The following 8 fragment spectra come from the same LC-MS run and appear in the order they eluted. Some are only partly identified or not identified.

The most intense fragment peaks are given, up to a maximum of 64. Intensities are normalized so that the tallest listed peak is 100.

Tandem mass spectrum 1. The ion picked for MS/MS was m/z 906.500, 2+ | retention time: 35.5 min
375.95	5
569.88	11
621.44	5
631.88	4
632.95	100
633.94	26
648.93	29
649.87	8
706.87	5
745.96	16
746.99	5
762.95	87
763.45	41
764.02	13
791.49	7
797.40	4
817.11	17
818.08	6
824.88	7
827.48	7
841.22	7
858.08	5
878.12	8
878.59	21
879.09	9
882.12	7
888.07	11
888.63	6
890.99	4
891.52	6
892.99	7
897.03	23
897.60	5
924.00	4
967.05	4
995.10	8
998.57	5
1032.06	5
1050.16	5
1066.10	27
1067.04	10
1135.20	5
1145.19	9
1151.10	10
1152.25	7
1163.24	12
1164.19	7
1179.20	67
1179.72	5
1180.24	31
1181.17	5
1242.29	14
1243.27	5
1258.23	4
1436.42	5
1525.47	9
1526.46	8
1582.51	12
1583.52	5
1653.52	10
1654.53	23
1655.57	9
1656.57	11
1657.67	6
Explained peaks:
375.95,y1
569.88,b4
621.44,y11^2
632.95,y4
633.94,y4 iso1
648.93,b5-18
649.87,b5-18 iso1
762.95,y14^2
817.11,y6
818.08,y6 iso1
888.07,y7
897.03,precursor-18^2
924.00,b8
967.05,a9
995.10,b9
1066.10,b10
1067.04,b10 iso1
1145.19,y10
1179.20,b11
1242.29,y11
1243.27,y11 iso1
1436.42,b14
1525.47,y14
1526.46,y14 iso1
Peptide matches: {"(tmt)-GP(ox)P(ox)GPP(ox)GSAALP(ox)GSK(tmt)": "70%", "another sequence or form": "30%"}

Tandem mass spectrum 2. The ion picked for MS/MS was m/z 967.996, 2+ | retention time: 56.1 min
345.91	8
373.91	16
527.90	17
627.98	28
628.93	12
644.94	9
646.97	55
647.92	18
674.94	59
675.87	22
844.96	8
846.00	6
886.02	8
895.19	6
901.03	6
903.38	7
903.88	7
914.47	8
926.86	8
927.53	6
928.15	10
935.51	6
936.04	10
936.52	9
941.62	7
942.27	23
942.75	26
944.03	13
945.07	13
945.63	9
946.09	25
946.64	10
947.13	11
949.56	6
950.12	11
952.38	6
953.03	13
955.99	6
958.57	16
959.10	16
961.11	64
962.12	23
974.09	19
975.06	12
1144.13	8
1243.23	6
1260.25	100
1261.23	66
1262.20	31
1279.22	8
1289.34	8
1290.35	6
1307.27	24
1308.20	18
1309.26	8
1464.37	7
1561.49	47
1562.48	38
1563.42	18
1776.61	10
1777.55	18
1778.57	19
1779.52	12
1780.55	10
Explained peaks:
345.91,a2
373.91,b2
527.90,b4
627.98,y6
628.93,y6 iso1
646.97,a5
674.94,b5
675.87,b5 iso1
844.96,b7
946.09,a8
955.99,b8-18
958.57,precursor-18^2
961.11,y9
962.12,y9 iso1
974.09,b8
975.06,b8 iso1
1144.13,b10
1243.23,y12-17
1260.25,y12
1261.23,y12 iso1
1279.22,a11
1289.34,b11-18
1290.35,b11-18 iso1
1307.27,b11
1308.20,b11 iso1
1464.37,y14
1561.49,y15
1562.48,y15 iso1
Peptide matches: {"(tmt)-GSPGFP(ox)GEP(ox)GYP(ox)GLIGR": "50%", "another sequence or form": "50%"}

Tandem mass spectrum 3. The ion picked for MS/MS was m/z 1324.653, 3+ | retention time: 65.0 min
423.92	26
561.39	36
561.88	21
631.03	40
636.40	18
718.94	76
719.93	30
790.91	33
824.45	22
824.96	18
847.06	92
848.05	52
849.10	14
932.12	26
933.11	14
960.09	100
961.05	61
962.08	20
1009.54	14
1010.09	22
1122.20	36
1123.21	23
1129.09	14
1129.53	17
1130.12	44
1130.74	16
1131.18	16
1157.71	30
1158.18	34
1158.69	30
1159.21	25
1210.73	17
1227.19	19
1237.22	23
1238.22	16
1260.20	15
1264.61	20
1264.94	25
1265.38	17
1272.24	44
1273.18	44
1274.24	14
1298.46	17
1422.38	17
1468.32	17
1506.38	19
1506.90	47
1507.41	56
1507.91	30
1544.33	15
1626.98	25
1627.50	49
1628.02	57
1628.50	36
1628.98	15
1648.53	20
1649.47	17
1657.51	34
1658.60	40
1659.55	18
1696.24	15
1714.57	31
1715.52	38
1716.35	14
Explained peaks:
423.92,y5^2 or b7^2
561.39,y7^2
631.03,y3
718.94,b5
719.93,b5 iso1
824.45,y12^2
847.06,b7 or y5
932.12,a8
960.09,b8
961.05,b8 iso1
1122.20,y7
1123.21,y7 iso1
1129.53,y19^2
1130.12,b10
1158.18,y20^2
1227.19,b11
1237.22,y8
1238.22,y8 iso1
1506.90,y27^2
1544.33,b14
1627.50,y30^2
1648.53,y12
1649.47,y12 iso1
1657.51,b15
1658.60,b15 iso1
1714.57,b16
1715.52,b16 iso1
Peptide matches: {"(tmt)-GFP(ox)GDAGLP(ox)GPP(ox)GFLGP(ox)P(ox)GPAGTP(ox)GQIDC(cam)DTDVK(tmt)R": "15%", "(tmt)-GFP(ox)GDAGLP(ox)GPP(ox)GFLGPP(ox)GP(ox)AGTP(ox)GQIDC(cam)DTDVK(tmt)R": "15%", "another sequence or form": "70%"}

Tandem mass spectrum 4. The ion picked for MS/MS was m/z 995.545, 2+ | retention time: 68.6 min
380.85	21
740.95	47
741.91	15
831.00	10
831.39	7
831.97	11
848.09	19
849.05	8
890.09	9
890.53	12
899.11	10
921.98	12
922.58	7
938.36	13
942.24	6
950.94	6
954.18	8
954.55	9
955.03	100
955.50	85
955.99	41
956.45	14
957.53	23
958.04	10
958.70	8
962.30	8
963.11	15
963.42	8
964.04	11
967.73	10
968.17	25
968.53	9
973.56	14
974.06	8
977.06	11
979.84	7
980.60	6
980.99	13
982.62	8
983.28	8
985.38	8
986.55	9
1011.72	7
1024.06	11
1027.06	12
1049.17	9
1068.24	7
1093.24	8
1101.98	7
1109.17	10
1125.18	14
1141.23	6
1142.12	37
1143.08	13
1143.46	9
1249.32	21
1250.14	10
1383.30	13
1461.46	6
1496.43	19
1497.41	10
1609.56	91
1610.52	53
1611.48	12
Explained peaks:
380.85,y4
740.95,b5
741.91,b5 iso1
831.00,y8-17
848.09,y8
849.05,y8 iso1
899.11,b7
963.11,y9
1027.06,b8
1125.18,b9-17
1142.12,b9
1143.08,b9 iso1
1249.32,y12
1250.14,y12 iso1
1383.30,b11
1461.46,y14
1496.43,b12
1497.41,b12 iso1
1609.56,b13
1610.52,b13 iso1
Peptide matches: {"(tmt)-LVSPDGTQDQLLLPHAG": "99%"}
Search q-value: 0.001

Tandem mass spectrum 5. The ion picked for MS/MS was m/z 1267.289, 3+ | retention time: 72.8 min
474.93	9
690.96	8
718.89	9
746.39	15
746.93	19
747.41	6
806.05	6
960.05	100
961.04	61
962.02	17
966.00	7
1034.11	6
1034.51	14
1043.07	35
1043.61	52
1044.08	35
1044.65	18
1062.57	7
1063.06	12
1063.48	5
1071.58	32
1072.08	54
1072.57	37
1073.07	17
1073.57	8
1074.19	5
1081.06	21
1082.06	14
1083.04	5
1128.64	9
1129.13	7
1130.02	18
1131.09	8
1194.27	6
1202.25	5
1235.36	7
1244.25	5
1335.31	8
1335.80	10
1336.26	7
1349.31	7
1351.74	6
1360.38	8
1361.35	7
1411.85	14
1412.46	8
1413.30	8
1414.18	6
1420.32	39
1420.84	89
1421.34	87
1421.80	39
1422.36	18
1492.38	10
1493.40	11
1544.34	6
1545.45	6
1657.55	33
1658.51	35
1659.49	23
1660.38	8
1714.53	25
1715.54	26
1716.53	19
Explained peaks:
474.93,y2
690.96,y4
718.89,b5
746.39,y11^2
806.05,y5
960.05,b8
961.04,b8 iso1
966.00,y6
1034.11,y18-18^2
1043.61,y18^2
1062.57,y19-18^2
1072.08,y19^2
1081.06,y7
1082.06,y7 iso1
1128.64,y20^2
1194.27,y8
1335.80,y24^2
1411.85,y26-17^2 or y26-18^2
1420.84,y26^2
1492.38,y11
1493.40,y11 iso1
1544.34,b14
1545.45,b14 iso1
1657.55,b15
1658.51,b15 iso1
1714.53,b16
1715.54,b16 iso1
Peptide matches: {"(tmt)-GFP(ox)GDAGLP(ox)GPP(ox)GFLGPP(ox)GPAGTP(ox)GQIDC(cam)DTDVK(tmt)": "30%", "another sequence or form": "70%"}

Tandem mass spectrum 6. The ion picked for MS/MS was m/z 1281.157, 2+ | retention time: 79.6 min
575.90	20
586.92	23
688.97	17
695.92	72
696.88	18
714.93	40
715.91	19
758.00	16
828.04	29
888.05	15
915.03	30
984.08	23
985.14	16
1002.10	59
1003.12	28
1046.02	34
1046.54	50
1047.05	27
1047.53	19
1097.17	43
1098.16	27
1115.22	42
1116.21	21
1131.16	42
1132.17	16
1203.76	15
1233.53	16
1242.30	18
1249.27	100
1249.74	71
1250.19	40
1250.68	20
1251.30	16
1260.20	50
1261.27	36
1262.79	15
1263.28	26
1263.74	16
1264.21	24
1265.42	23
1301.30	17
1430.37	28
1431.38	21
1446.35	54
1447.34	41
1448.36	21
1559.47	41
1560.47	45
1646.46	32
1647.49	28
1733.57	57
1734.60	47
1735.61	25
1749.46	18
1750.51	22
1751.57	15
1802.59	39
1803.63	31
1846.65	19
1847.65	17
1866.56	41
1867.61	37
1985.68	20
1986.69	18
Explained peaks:
575.90,y5
586.92,b3
688.97,y6
714.93,b4
715.91,b4 iso1
828.04,b5
888.05,y8
915.03,b6
984.08,b7-18 or y9-18
1002.10,y9 or b7
1097.17,b8-18
1115.22,b8
1116.21,b8 iso1
1131.16,y10
1132.17,y10 iso1
1242.30,y11-18
1260.20,y11
1261.27,y11 iso1
1301.30,b9
1430.37,b10
1431.38,b10 iso1
1446.35,y12
1447.34,y12 iso1
1559.47,y13
1560.47,y13 iso1
1646.46,y14
1647.49,y14 iso1
1733.57,y15
1734.60,y15 iso1
1846.65,y16
1847.65,y16 iso1
1985.68,b15
1986.69,b15 iso1
Peptide matches: {"(tmt)-VQ(deam)EQLSSLWEENQALATQTR": "70%", "(tmt)-VQEQ(deam)LSSLWEENQALATQTR": "25%"}

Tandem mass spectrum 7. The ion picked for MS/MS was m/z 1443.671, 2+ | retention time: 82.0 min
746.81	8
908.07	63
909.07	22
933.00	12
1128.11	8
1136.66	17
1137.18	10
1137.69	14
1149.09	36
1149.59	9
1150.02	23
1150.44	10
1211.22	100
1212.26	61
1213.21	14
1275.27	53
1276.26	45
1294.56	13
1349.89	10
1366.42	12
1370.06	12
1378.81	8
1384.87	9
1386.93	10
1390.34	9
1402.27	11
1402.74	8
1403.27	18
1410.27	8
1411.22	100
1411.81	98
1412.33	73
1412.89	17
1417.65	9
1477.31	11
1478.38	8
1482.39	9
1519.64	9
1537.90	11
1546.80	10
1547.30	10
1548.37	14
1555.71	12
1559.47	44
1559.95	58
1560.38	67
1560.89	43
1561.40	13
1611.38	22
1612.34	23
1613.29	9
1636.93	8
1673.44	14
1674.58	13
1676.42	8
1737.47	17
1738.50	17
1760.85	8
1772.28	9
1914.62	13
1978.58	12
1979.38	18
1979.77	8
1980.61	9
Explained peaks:
908.07,y6
909.07,y6 iso1
933.00,b5
1128.11,y8
1149.09,b7
1275.27,y9
1276.26,y9 iso1
1390.34,y10
1477.31,y11
1611.38,b11
1612.34,b11 iso1
1737.47,y13
1738.50,y13 iso1
1978.58,b14
Peptide matches: {"(tmt)-N(deam)EC(cam)LWTDM(ox)LSN(deam)FGYPGYQSK(tmt)": "35%", "another sequence or form": "65%"}

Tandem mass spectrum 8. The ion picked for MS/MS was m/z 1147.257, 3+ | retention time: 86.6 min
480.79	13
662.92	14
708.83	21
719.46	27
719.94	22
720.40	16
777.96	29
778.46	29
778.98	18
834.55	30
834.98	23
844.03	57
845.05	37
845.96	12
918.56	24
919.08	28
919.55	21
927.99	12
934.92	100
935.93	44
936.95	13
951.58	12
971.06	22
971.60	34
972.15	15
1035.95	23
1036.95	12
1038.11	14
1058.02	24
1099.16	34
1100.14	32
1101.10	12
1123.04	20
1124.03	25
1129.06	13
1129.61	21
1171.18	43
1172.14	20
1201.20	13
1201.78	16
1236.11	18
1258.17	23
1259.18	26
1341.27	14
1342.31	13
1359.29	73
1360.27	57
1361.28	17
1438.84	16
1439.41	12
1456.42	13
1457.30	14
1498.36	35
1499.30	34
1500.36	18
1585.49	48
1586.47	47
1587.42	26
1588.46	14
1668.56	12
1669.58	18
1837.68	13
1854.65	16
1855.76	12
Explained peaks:
844.03,y8
845.05,y8 iso1
927.99,b16^2
971.60,b17^2
1099.16,y11
1171.18,b22^2
1439.41,b12-17
1456.42,b12
1457.30,b12 iso1
1498.36,y16
1499.30,y16 iso1
1585.49,y17
1586.47,y17 iso1
1668.56,b14
1854.65,b16
1855.76,b16 iso1
Peptide matches: {"(tmt)-AN(deam)NNIDALEASIVISVSPSAGSPSAPGSSMPIR": "20%", "(tmt)-ANN(deam)NIDALEASIVISVSPSAGSPSAPGSSMPIR": "20%", "(tmt)-ANNN(deam)IDALEASIVISVSPSAGSPSAPGSSMPIR": "15%", "another sequence or form": "45%"}

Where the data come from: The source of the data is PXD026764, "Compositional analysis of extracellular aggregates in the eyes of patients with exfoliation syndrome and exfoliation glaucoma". Origin (species): Homo sapiens. Lens capsule and aqueous humor from cataract surgery patients with exfoliation syndrome or exfoliation glaucoma were compared with cataract controls using TMT proteomics. The aim was to define the composition of exfoliation material and find biomarkers. Digested with trypsin. Instrument used: Orbitrap Fusion. Fragmentation used: CID. Fragment tolerance: 0.5 m/z.